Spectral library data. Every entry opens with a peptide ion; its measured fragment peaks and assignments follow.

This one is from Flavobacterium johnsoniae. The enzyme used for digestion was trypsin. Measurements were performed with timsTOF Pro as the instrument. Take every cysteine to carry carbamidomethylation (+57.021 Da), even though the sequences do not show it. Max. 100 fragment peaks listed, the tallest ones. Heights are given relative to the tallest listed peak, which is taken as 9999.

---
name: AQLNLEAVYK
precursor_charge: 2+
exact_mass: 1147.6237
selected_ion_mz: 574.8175
mz_array: [200.084, 250.081, 297.119, 310.175, 333.098, 339.165, 340.164, 341.178, 356.193, 357.098, 357.109, 367.684, 370.331, 375.111, 383.209, 385.174, 402.710, 404.157, 410.203, 411.203, 412.252, 420.196, 427.157, 427.225, 442.182, 446.257, 452.177, 457.760, 460.203, 463.214, 468.293, 470.194, 470.213, 470.265, 478.234, 479.270, 484.742, 496.259, 496.283, 500.221, 508.718, 512.313, 513.296, 515.235, 515.285, 516.278, 521.783, 523.278, 524.264, 527.285, 530.300, 530.790, 532.238, 535.285, 539.242, 539.300, 541.305, 541.321, 549.253, 553.265, 566.302, 566.781, 566.815, 567.249, 571.802, 576.739, 592.310, 609.326, 612.366, 623.338, 625.357, 635.264, 636.275, 640.359, 645.313, 645.848, 653.323, 662.349, 668.352, 669.359, 676.354, 684.893, 718.303, 722.413, 724.372, 725.412, 776.446, 780.318, 795.452, 823.378, 836.454, 840.455, 847.426, 890.469, 904.362, 905.500, 949.532, 952.534, 1018.510, 1061.594]
intensity_array: [718, 562, 660, 3820, 582, 805, 553, 776, 970, 970, 1853, 882, 1047, 1716, 688, 592, 737, 669, 640, 1116, 553, 688, 2114, 902, 611, 737, 844, 766, 572, 1183, 863, 825, 533, 679, 660, 708, 640, 611, 669, 1504, 785, 572, 572, 660, 737, 1387, 640, 524, 640, 989, 1445, 1300, 524, 562, 543, 1581, 960, 1067, 766, 902, 785, 863, 853, 834, 611, 844, 882, 3239, 562, 1037, 660, 524, 1174, 611, 543, 669, 660, 5898, 601, 660, 669, 524, 660, 1504, 562, 562, 1455, 601, 524, 533, 7514, 524, 640, 1940, 708, 902, 9999, 1047, 660, 805]
label: [null, null, null, "y2", null, null, null, null, "internal QLN", null, null, null, null, null, null, null, null, null, "b4-NH3", null, null, null, null, "b4", null, null, null, null, null, null, null, null, null, "internal LNLE", null, null, null, null, null, null, null, null, null, null, null, null, null, "b5-NH3", null, null, "y9-H2O^2", "y9-NH3^2", null, null, null, "y9^2", null, null, null, null, "precursor-NH3^2", null, null, null, null, null, null, "y5", null, null, null, null, null, null, null, null, null, null, null, "b6", null, null, null, "y6", null, null, null, null, null, null, "y7", null, null, null, null, null, "y8", null, null, null]
Certainty: high, 99%

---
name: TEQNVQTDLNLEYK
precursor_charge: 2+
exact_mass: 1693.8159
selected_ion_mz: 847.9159
mz_array: [234.147, 265.120, 310.170, 310.181, 330.162, 341.141, 355.123, 359.157, 391.164, 399.207, 421.212, 425.216, 427.200, 439.220, 445.214, 455.179, 456.178, 461.233, 473.200, 475.416, 476.217, 488.210, 504.185, 520.211, 528.256, 536.257, 544.279, 545.252, 546.270, 552.297, 552.318, 552.338, 554.241, 554.260, 572.269, 596.270, 603.806, 649.350, 666.341, 666.363, 667.296, 682.310, 683.302, 690.324, 700.320, 701.343, 715.356, 723.866, 724.355, 739.352, 770.384, 779.354, 779.431, 781.384, 781.420, 784.357, 788.340, 798.371, 801.367, 829.916, 838.909, 839.386, 839.914, 842.600, 852.382, 894.445, 894.475, 896.461, 914.471, 916.397, 919.424, 995.499, 997.533, 999.590, 1001.491, 1009.497, 1011.480, 1024.459, 1030.469, 1043.487, 1106.547, 1108.517, 1109.551, 1123.493, 1123.557, 1123.562, 1143.565, 1173.527, 1223.072, 1257.597, 1319.649, 1337.699, 1338.672, 1385.658, 1447.717, 1450.586, 1464.740, 1464.758, 1549.734, 1694.829]
intensity_array: [265, 600, 1067, 506, 498, 709, 335, 1230, 272, 537, 787, 452, 374, 2859, 327, 498, 802, 389, 2320, 343, 413, 319, 304, 413, 358, 374, 623, 576, 374, 763, 709, 381, 2359, 1020, 2157, 381, 335, 249, 1339, 397, 436, 405, 312, 218, 358, 265, 724, 958, 257, 397, 460, 280, 1495, 327, 257, 615, 257, 218, 1052, 428, 319, 389, 1503, 241, 288, 1355, 389, 529, 389, 1176, 452, 2812, 218, 358, 740, 327, 226, 420, 257, 241, 436, 568, 537, 241, 4641, 2002, 296, 272, 265, 358, 241, 833, 888, 226, 296, 389, 3784, 358, 265, 9999]
label: [null, null, null, "y2", null, "b3-H2O", null, "b3", null, null, "y3-H2O", null, null, "y3", null, null, "b4-NH3", null, "b4", null, null, null, null, null, null, null, null, null, null, "y4", null, null, null, "b5-H2O", "b5", null, null, null, "y5", null, null, "b6-H2O", "b6-NH3", null, "b6", null, null, "y12-H2O^2", "y12-NH3^2", null, null, null, "y6", null, null, "b7-NH3", null, null, "b7", null, "precursor-H2O^2", "precursor-NH3^2", null, null, null, "y7", null, null, null, "b8", null, "y8", null, null, null, null, "b9-H2O", null, null, null, "y9-NH3", null, null, null, null, "y9", null, null, null, null, "y11-NH3", null, null, "b12", "y12-NH3", null, "y12", null, null, "precursor"]
Certainty: high, 99%

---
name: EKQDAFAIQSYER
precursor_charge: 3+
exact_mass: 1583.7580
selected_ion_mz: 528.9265
mz_array: [252.051, 252.063, 258.143, 277.628, 290.636, 332.656, 337.165, 338.154, 346.672, 351.655, 353.216, 370.139, 375.235, 381.686, 386.686, 389.693, 417.218, 449.222, 456.261, 456.406, 458.214, 467.225, 476.245, 483.213, 488.214, 516.210, 516.224, 527.259, 532.293, 533.243, 533.265, 536.249, 538.261, 544.277, 554.255, 572.257, 573.272, 598.282, 608.293, 614.240, 618.277, 627.295, 630.289, 639.342, 640.287, 646.263, 647.286, 663.326, 664.303, 665.284, 666.502, 673.339, 674.320, 682.314, 682.372, 690.329, 691.348, 699.386, 701.331, 719.335, 720.346, 727.341, 739.361, 760.359, 772.328, 772.365, 773.336, 774.415, 788.394, 790.373, 794.387, 796.415, 798.411, 802.376, 802.408, 833.899, 848.434, 863.339, 866.439, 867.436, 876.461, 903.459, 904.500, 975.461, 1052.530, 1074.482]
intensity_array: [626, 211, 320, 116, 466, 677, 619, 430, 459, 721, 393, 503, 539, 539, 612, 699, 379, 240, 481, 182, 393, 590, 350, 597, 481, 532, 146, 182, 393, 364, 444, 335, 452, 422, 9999, 248, 248, 102, 211, 218, 131, 466, 408, 357, 430, 189, 641, 393, 1471, 2527, 168, 371, 918, 6523, 459, 313, 444, 269, 306, 393, 699, 138, 153, 1216, 269, 3518, 350, 408, 422, 2286, 1122, 743, 510, 379, 284, 408, 175, 350, 306, 357, 248, 991, 124, 211, 350, 335]
label: [null, null, "b2", "y4^2", null, "y5-H2O^2", null, null, null, "b6-NH3^2", null, null, null, null, "b7-H2O^2", "y6-NH3^2", null, "y3-H2O", null, null, null, "y3", null, "b4-H2O", null, null, null, null, null, null, null, "y4-H2O", null, null, "y4", "b5", null, null, null, null, null, null, null, null, null, null, null, null, "y5-H2O", "y5-NH3", null, null, null, "y5", null, null, null, null, "b6-H2O", "b6", null, null, null, null, null, "b7-H2O", "b7-NH3", null, null, "b7", null, null, null, null, null, null, "y7-H2O", null, "y7", null, null, "b8", null, null, null, null]
Certainty: high, 99%